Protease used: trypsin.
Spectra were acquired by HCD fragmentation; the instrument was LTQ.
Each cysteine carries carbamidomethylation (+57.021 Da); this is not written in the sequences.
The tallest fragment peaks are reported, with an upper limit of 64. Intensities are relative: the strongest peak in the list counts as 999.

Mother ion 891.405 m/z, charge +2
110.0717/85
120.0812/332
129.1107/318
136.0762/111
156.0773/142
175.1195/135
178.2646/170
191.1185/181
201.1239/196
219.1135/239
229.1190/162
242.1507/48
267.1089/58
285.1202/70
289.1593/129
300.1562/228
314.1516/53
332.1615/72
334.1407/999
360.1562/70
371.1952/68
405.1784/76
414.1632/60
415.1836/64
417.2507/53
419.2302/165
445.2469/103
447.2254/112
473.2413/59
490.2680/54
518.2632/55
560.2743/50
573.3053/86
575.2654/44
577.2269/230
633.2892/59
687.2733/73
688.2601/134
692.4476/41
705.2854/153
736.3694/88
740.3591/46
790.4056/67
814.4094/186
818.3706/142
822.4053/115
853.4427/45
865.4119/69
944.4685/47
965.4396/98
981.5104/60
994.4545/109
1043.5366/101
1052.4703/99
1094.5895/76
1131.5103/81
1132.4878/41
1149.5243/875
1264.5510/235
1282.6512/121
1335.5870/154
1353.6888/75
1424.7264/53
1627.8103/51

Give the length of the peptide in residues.
A total of 15 residues.

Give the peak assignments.
110.07: H immonium | 120.08: F immonium | 136.08: Y immonium | 156.08: y1+ | 191.12: a2+ | 201.12: int(DL-CO) | 219.11: b2+ | 229.12: int(DL) | 242.15: int(IQ) | 267.11: y2-H2O+ | 285.12: y2+ | 300.16: int(ADL) | 314.15: int(PSF-H2O) | 332.16: int(PSF) | 334.14: b3+ | 371.20: int(ADLA) | 414.16: y3+ | 415.18: int(DLAD) | 419.23: a4+ | 445.25: int(PSFI) | 447.23: b4+ | 490.27: a5+ | 518.26: b5+ | 573.31: int(PSFIQ) | 575.27: y9++ | 577.23: y4+ | 633.29: b6+ | 687.27: y5-H2O+ | 688.26: y5-NH3+ | 705.29: y5+ | 736.37: int(PSFIQY) | 818.37: y6+ | 965.44: y7+ | 1052.47: y8+ | 1131.51: y9-H2O+ | 1132.49: y9-NH3+ | 1149.52: y9+ | 1264.55: y10+ | 1335.59: y11+

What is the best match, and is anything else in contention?
FADLADPSFIQYEEH, 0.99